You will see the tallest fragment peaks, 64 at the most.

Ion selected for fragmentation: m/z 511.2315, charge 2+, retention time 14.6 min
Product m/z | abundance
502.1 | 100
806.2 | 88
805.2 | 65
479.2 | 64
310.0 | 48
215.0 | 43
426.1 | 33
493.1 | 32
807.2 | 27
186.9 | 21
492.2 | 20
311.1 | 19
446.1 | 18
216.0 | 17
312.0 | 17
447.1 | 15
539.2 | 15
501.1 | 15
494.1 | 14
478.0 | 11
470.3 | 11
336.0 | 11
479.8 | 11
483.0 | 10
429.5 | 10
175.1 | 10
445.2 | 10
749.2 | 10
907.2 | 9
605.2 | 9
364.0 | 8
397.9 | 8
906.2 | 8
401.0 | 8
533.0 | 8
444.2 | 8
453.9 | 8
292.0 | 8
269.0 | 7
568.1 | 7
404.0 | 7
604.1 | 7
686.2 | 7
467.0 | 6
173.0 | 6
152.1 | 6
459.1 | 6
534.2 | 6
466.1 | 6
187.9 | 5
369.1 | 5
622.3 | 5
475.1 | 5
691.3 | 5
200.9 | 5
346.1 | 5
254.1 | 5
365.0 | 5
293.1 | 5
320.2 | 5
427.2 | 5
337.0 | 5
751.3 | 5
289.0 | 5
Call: YGDM(ox)INHR
Certainty: very strong, 99%
Alternative assignments: n/a
Modified residues: oxidation on M4; Formula: C42H64N14O14S; Matched intensity: 21%; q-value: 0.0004; Stretches of unproven order: N6-H7
Assigned peaks: y1 = 175.1, b3 = 336.0, y6 2+ = 401.0, y3 = 426.1, y3 isotope = 427.2, y7 2+ = 429.5, b4 = 483.0, precursor-H2O 2+ = 502.1, y4 = 539.2, y5 = 686.2

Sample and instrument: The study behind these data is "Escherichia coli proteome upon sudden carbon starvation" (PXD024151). The biological source of the sample is Escherichia coli. Sample details: material: cells. Digestion protease: trypsin. These are CID spectra acquired on LTQ Orbitrap Elite. Fragment tolerance: 0.5 m/z.